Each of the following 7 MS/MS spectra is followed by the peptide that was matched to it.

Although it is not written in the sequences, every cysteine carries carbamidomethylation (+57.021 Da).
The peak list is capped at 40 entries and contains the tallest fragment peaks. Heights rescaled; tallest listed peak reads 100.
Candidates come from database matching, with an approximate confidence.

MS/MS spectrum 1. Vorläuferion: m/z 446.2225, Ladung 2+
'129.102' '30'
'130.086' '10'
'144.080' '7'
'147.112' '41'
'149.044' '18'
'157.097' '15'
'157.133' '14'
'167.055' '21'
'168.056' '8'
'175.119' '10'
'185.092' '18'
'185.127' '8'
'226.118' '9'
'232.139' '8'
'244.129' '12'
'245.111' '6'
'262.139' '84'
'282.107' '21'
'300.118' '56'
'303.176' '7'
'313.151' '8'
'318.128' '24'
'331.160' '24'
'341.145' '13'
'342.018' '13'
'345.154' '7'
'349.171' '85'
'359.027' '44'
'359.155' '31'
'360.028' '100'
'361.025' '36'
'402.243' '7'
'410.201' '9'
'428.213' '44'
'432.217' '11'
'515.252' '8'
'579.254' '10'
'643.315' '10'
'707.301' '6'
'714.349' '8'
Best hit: LAQM(ox)EAGR (highly likely)
Formula: C35H62N12O13S; Calculated monoisotopic mass: 890.4280 Da; Error: +2.7 ppm; Matched intensity: 12%; Bonds covered: 6 of 7; Neutral mass: 890.430 Da
Peak annotations:
| m/z | ion |
|---|---|
| 157.133 | a2 |
| 432.217 | y4 |
| 643.315 | y6-CH4SO |
| 175.119 | y1 |
| 579.254 | y5 |
| 515.252 | y5-CH4SO |
| 232.139 | y2 |
| 185.127 | b2 |
| 714.349 | y7-CH4SO |
| 345.154 | y6-H2O++ |
| 303.176 | y3 |
| 707.301 | y6 |

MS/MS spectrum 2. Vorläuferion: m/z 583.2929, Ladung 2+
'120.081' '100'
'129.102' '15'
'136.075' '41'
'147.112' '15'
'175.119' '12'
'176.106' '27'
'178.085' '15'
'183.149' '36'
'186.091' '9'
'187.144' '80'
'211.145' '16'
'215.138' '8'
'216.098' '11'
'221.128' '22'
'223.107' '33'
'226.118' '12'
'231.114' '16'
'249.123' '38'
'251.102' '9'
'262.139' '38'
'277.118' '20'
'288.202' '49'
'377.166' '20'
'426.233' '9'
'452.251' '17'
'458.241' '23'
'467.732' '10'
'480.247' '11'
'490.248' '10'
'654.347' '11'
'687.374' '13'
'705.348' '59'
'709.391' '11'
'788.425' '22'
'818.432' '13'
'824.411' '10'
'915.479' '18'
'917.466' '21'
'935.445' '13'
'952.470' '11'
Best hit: FTETGNIDIR (highly likely)
Formula: C50H80N14O18; Calculated monoisotopic mass: 1164.5775 Da; Error: -5.4 ppm; Matched intensity: 32%; Bonds covered: 5 of 9; Neutral mass: 1164.571 Da
Peak annotations:
| m/z | ion |
|---|---|
| 120.081 | imm F |
| 288.202 | y2 |
| 249.123 | b2 |
| 221.128 | a2 |
| 788.425 | y7 |
| 917.466 | y8 |
| 231.114 | b2-H2O |
| 687.374 | y6 |
| 175.119 | y1 |

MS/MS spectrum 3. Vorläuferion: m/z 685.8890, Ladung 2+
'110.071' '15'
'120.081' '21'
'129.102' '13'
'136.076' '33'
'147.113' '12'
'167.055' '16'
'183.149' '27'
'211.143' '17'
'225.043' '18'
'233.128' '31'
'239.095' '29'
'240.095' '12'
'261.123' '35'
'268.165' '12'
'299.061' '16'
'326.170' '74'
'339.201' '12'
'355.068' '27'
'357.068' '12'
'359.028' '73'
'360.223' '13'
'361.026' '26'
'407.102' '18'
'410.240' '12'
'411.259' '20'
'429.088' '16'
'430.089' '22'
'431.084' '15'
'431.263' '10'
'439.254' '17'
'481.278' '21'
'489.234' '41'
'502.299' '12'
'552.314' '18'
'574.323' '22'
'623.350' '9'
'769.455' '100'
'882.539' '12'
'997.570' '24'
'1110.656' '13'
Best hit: YPIDIPAVAAAAAK (almost certain)
Formula: C64H103N15O18; Calculated monoisotopic mass: 1369.7606 Da; Error: +2.1 ppm; Matched intensity: 53%; Bonds covered: 8 of 13; Neutral mass: 1369.763 Da
Peak annotations:
| m/z | ion |
|---|---|
| 769.455 | y9 |
| 326.170 | internal-PID |
| 489.234 | b4 |
| 261.123 | b2 |
| 136.076 | imm Y |
| 233.128 | a2 |
| 997.570 | y11 |
| 481.278 | internal-PAVAAA |
| 439.254 | internal-PIDI |
| 129.102 | y1-H2O |
| 360.223 | y4 |
| 1110.656 | y12 |
| 147.113 | y1 |
| 268.165 | internal-PAV |
| 410.240 | internal-PAVAA |
| 339.201 | internal-PAVA |
| 882.539 | y10 |
| 502.299 | y6 |
| 431.263 | y5 |

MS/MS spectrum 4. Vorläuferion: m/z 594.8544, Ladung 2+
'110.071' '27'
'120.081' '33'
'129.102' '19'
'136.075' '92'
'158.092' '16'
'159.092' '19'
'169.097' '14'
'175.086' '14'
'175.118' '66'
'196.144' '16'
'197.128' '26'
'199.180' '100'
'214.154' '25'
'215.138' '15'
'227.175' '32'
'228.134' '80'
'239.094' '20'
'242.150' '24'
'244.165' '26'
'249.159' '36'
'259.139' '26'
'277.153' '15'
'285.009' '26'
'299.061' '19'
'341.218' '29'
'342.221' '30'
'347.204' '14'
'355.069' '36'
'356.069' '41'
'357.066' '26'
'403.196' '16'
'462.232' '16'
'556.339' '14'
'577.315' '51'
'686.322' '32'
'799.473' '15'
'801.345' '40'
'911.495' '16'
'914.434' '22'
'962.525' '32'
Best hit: LIYGSVVAAAPK (highly likely)
Formula: C56H93N13O15; Calculated monoisotopic mass: 1187.6914 Da; Error: +2.4 ppm; Matched intensity: 31%; Bonds covered: 4 of 11; Neutral mass: 1187.694 Da
Peak annotations:
| m/z | ion |
|---|---|
| 199.180 | a2 |
| 136.075 | imm Y |
| 227.175 | b2 |
| 962.525 | y10 |
| 341.218 | internal-VVAA |
| 244.165 | y2 |
| 242.150 | internal-VAA |
| 129.102 | y1-H2O |
| 799.473 | y9 |
| 556.339 | y6 |

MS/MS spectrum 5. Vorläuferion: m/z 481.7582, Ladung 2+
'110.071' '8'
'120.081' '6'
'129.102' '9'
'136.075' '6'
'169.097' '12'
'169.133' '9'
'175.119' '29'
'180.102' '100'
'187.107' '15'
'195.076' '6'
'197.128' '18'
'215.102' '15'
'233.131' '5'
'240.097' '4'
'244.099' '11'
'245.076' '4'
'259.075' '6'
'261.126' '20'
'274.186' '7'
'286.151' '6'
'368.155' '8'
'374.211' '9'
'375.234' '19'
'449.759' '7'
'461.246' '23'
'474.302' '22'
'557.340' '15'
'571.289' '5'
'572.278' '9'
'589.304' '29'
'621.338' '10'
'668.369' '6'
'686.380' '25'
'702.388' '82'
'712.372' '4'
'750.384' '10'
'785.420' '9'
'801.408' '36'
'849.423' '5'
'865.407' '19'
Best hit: LM(ox)LQSAQR (almost certain)
Formula: C39H71N13O13S; Calculated monoisotopic mass: 961.5015 Da; Error: +0.4 ppm; Matched intensity: 40%; Bonds covered: 6 of 7; Neutral mass: 961.502 Da
Peak annotations:
| m/z | ion |
|---|---|
| 702.388 | y6 |
| 175.119 | y1 |
| 589.304 | b5 |
| 461.246 | y4 |
| 261.126 | b2 |
| 197.128 | b2-CH4SO |
| 374.211 | b3 |
| 572.278 | b5-NH3 |
| 785.420 | y7-CH4SO |
| 449.759 | precursor-CH4SO++ |
| 286.151 | y2-NH3 |
| 571.289 | b5-H2O |
| 233.131 | a2 |
| 849.423 | y7 |

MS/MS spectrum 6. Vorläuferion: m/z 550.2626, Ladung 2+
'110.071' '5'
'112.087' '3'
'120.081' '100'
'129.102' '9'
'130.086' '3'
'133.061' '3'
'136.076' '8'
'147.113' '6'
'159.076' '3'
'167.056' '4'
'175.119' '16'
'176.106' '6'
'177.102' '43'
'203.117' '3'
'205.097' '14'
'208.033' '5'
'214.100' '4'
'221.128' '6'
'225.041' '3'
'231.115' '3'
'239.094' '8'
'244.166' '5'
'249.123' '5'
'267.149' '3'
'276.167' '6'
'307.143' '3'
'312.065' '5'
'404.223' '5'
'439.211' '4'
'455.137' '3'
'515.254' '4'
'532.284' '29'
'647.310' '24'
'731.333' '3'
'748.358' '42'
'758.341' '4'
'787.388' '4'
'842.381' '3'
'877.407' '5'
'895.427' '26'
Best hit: GFFTDQQTR (almost certain)
Formula: C48H70N14O16; Calculated monoisotopic mass: 1098.5094 Da; Error: +1.1 ppm; Matched intensity: 76%; Bonds covered: 7 of 8; Neutral mass: 1098.511 Da
Peak annotations:
| m/z | ion |
|---|---|
| 120.081 | imm F |
| 177.102 | a2 |
| 748.358 | y6 |
| 532.284 | y4 |
| 895.427 | y7 |
| 647.310 | y5 |
| 175.119 | y1 |
| 205.097 | b2 |
| 276.167 | y2 |
| 221.128 | internal-FT-CO |
| 249.123 | internal-FT |
| 404.223 | y3 |
| 515.254 | y4-NH3 |
| 439.211 | y7-H2O++ |
| 731.333 | y6-NH3 |
| 231.115 | internal-FT-H2O |
| 112.087 | imm R-NH3 |

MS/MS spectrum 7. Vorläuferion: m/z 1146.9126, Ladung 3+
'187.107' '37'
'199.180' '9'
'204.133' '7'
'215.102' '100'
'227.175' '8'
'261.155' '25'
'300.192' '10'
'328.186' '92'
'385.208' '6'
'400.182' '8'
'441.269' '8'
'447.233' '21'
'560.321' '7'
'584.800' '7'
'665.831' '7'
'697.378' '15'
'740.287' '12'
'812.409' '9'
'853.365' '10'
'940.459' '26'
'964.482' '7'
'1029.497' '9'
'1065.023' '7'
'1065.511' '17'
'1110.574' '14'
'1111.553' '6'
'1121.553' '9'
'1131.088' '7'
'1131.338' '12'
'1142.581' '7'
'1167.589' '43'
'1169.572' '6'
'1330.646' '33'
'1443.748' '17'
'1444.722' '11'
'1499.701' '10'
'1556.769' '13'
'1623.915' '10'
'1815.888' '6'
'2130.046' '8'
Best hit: DVIIGNDQDNLLAGNAGSDILYGGLGADHLWGGK (highly likely)
Formula: C150H232N42O51; Calculated monoisotopic mass: 3437.6852 Da; Error: +9.0 ppm; Matched intensity: 80%; Bonds covered: 18 of 33; Neutral mass: 3437.716 Da
Peak annotations:
| m/z | ion |
|---|---|
| 215.102 | b2 |
| 328.186 | b3 |
| 1167.589 | y12 |
| 187.107 | a2 |
| 1330.646 | y13 |
| 940.459 | y9 |
| 261.155 | y3 |
| 447.233 | y4 |
| 1443.748 | y14 |
| 697.378 | y6 |
| 1110.574 | y11 |
| 300.192 | a3 |
| 1499.701 | y30++ |
| 199.180 | internal-II-CO |
| 812.409 | y7 |
| 1121.553 | y23++ |
| 1029.497 | y21++ |
| 227.175 | internal-II |
| 441.269 | b4 |
| 400.182 | internal-IGND |
| 560.321 | y5 |
| 665.831 | y13++ |
| 204.133 | y2 |
| 1065.023 | y22++ |
| 1815.888 | y18 |

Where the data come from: The proteins underwent trypsin digestion. Instrument: Q Exactive; fragmentation: HCD.